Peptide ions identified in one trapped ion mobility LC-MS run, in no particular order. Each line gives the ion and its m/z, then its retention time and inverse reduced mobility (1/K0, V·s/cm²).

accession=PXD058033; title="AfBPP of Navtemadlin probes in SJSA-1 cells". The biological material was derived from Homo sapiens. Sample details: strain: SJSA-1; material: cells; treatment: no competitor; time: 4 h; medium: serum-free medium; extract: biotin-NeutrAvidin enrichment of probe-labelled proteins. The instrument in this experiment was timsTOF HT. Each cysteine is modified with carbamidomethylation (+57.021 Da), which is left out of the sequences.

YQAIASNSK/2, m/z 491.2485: 3.4 min, 1/K0 0.855
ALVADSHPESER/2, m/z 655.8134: 4.1 min, 1/K0 0.980
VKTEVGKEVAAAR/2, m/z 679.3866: 4.2 min, 1/K0 1.004
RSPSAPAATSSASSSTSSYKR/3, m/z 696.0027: 3.6 min, 1/K0 1.022
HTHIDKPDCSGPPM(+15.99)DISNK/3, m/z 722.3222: 4.6 min, 1/K0 0.933
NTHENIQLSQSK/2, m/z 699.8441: 4.2 min, 1/K0 0.984
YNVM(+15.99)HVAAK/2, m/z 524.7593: 3.9 min, 1/K0 0.867
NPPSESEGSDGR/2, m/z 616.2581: 2.2 min, 1/K0 0.895
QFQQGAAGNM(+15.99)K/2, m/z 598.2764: 2.7 min, 1/K0 0.905
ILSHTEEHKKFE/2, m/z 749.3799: 3.9 min, 1/K0 1.024